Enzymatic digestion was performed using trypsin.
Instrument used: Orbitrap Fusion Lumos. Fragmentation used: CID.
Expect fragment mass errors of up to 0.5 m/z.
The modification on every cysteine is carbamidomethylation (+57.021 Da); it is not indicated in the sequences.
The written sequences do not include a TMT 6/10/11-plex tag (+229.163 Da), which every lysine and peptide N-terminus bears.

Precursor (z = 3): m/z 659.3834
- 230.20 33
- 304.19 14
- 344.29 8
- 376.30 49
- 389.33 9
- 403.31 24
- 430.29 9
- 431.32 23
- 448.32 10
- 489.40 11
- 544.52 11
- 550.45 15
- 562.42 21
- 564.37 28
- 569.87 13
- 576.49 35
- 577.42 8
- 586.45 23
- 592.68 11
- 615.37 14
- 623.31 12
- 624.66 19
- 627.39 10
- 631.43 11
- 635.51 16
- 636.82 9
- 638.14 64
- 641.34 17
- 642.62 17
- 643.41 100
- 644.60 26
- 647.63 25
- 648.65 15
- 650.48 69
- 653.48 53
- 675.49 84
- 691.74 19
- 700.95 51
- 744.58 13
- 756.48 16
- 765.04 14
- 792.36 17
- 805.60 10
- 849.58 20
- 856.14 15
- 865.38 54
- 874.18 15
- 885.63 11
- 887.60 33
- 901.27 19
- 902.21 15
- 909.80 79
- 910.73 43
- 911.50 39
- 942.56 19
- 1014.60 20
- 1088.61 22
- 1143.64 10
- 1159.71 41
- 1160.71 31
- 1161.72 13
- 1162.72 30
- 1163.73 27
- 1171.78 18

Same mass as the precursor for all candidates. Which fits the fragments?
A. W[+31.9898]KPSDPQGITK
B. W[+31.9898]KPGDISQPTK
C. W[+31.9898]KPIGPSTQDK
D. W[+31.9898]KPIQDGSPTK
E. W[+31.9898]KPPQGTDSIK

E, which is W[+31.9898]KPPQGTDSIK. b and y ions matched in the spectrum: 9 for A, 9 for B, 8 for C, 9 for D and 18 for E.

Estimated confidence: 0.90
Peak assignments:
* 376.30 = y(1) +K
* 576.49 = y(3) +SI
* 849.58 = y(6) +GTD
* 1171.78 = y(9) +PPQ
* 586.45 = y(9)++
* 765.04 = y(10)++ +K
* 448.32 = b(1) +W[+31.9898]
* 805.60 = b(2) +K
* 403.31 = b(2)++
* 564.37 = b(5)++ +PPQ
* 643.41 = b(7)++ +GT
* 700.95 = b(8)++ +D
* 744.58 = b(9)++ +S
* 489.40 = y(2) or y(7)++
* 653.48 = precursor-H2O+++
* 577.42 = y(3) iso1